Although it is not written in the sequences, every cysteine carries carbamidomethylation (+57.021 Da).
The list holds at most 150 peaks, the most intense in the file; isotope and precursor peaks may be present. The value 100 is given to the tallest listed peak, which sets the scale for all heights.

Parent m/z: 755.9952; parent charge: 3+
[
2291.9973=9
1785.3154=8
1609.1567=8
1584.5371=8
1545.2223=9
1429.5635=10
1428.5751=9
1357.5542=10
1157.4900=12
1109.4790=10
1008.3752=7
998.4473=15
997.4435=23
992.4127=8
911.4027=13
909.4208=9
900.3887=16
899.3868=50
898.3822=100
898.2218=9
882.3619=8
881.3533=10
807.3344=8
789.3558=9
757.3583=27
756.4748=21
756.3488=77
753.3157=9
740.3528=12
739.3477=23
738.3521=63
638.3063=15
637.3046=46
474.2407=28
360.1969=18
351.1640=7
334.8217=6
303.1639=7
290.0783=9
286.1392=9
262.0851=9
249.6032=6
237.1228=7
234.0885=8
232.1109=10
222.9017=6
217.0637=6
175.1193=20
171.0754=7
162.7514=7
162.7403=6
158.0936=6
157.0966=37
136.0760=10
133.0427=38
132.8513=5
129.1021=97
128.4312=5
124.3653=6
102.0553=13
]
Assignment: GVECTYKAEACVCTYNGQR
Conf.: very strong
Alternatives: none in contention
Modifications: only the fixed ones; Precursor error: +1.1 ppm; Matched intensity: 66%; Cleavages seen: 12 of 18; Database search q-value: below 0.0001; Taxon: Homo sapiens; Residues the ladder does not order: G1-V2, C4-K7, E9-A10, G17-Q18
Annotation: y1 +R (175.12) | y3 +GQ (360.20) | y4 +N (474.24) | y5 +Y (637.30) | y6 +T (738.35) | y7 +C (898.38) | y8 +V (997.44) | y9 +C (1157.49) | y11 +EA (1357.55) | y12 +A (1428.58) | b2 +GV (157.10) | b3 +E (286.14) | b8 (909.42) | b10 +EA (1109.48) | y1-NH3 (158.09) | y7-NH3 (881.35) | a2 (129.10) | internal CT-CO (234.09) | internal CT (262.09) | internal EC (290.08) | E immonium (102.06) | C(cam) immonium (133.04) | Y immonium (136.08) | y5 M+1 (638.31) | y7-NH3 M+1 (882.36) | y7 M+1 (899.39) | y7 M+2 (900.39) | y8 M+1 (998.45)

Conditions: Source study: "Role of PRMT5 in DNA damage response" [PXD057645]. This sample is of Homo sapiens origin. Sample details: treatment: untreated. Digestion: trypsin. Acquisition details: instrument Orbitrap Exploris 240, fragmentation HCD.